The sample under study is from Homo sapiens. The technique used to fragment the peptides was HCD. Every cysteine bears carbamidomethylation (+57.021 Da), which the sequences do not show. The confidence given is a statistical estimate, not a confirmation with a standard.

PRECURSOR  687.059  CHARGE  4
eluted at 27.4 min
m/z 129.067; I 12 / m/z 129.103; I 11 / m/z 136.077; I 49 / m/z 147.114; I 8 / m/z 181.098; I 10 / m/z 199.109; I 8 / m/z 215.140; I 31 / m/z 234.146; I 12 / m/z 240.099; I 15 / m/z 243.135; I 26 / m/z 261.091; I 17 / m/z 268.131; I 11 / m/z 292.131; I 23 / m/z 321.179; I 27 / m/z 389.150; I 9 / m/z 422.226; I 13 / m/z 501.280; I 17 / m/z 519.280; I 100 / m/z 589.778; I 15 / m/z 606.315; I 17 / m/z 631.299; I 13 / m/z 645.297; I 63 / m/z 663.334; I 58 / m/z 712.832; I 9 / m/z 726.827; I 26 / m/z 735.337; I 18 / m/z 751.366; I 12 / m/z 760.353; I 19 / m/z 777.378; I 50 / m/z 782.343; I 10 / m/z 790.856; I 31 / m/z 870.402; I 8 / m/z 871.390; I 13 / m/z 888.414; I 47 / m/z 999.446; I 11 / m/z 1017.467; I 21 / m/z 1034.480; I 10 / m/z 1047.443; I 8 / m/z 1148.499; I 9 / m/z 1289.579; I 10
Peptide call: IEEELHHESGQYQMEQNGSPTSSK
Posterior probability: 0.99
Next best: -
Calculated mass: 2744.1984 Da
Explained intensity: 77%
Bonds covered: 15 of 23
Protein match: Raftlin-2 (RFTN2, Q52LD8)
Neutral mass: 2744.207 Da
Assignments: {"129.103": "y1-H2O", "136.077": "imm(Y)", "147.114": "y1", "181.098": "int(PT-H2O)", "199.109": "int(PT)", "215.140": "a2", "234.146": "y2", "243.135": "b2", "261.091": "int(ME)", "292.131": "int(QY)", "321.179": "y3", "389.150": "int(QME)", "422.226": "y4", "519.280": "y5", "606.315": "y6", "645.297": "b11^2", "663.334": "y7", "726.827": "b12^2", "751.366": "b6", "760.353": "y8-NH3", "777.378": "y8", "782.343": "b13-NH3^2", "790.856": "b13^2", "1017.467": "b8", "1034.480": "y10", "1148.499": "y11-NH3", "1289.579": "b11"}